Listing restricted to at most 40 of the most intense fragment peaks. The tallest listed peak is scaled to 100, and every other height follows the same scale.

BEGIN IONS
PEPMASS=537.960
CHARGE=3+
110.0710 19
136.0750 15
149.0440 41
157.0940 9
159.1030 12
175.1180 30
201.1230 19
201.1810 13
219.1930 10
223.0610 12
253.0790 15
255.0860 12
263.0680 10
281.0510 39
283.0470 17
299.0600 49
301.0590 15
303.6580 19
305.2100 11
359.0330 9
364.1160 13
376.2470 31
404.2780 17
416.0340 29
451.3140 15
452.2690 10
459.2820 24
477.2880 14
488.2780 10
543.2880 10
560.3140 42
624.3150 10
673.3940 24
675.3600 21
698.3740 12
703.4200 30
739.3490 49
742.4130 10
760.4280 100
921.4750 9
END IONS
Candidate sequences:
  [iTRAQ8plex]-ATM[Oxidation]DISINSLAR | secure
Formula: C60[13C]7H118N19[15N]O23S; Calculated mass: 1610.8605 Da; Residues whose order the peaks leave open: M3-D4, N8-A11
Explained peaks: {"175.12": "y1", "201.12": "internal IS", "263.07": "internal M[Oxidation]D", "305.21": "cleaved tag", "364.12": "internal TM[Oxidation]D", "376.25": "b1", "459.28": "b2-H2O", "477.29": "b2", "543.29": "y5-NH3", "560.31": "y5", "673.39": "y6", "675.36": "b4-CH4SO", "739.35": "b4", "742.41": "y7-H2O", "760.43": "y7", "921.48": "b6-H2O"}

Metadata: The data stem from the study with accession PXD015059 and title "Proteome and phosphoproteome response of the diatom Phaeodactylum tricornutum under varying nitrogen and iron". The sample originates from Phaeodactylum tricornutum. Conditions of this sample: material: cells. Proteolysis: trypsin. The experiment used LTQ Orbitrap Velos as its mass spectrometer.